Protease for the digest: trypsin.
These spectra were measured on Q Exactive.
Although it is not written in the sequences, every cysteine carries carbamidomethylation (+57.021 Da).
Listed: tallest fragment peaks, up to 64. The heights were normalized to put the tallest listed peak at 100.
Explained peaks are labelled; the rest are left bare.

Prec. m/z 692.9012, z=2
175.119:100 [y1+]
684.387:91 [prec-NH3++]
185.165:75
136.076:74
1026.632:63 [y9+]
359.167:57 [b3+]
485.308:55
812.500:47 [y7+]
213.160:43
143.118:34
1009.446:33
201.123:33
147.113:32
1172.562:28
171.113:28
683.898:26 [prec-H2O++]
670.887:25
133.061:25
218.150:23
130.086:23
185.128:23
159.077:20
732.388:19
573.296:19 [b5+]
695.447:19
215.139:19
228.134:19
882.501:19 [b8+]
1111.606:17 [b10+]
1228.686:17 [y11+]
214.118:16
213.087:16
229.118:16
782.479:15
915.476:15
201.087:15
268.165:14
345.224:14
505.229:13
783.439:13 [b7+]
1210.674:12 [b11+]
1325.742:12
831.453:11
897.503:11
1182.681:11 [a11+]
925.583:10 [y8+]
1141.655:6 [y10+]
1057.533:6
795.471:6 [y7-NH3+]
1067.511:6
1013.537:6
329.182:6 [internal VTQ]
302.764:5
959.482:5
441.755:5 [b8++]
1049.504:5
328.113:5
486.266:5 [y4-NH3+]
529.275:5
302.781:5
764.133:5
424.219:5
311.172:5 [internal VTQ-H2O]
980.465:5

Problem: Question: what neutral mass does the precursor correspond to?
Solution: (m/z − 1.00728) × 2 = 1383.788 Da.

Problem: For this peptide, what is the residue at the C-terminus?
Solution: Residue: arginine (R).

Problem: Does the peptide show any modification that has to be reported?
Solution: No reportable modification.

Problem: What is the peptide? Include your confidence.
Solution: RSDTIPLVTQVR
Est. probability: 99%
Close rivals: -

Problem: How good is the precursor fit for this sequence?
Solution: The error is +3.2 ppm, given a calculated m/z of 692.8990.

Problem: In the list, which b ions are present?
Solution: b3, b5, b7, b8, b10 and b11.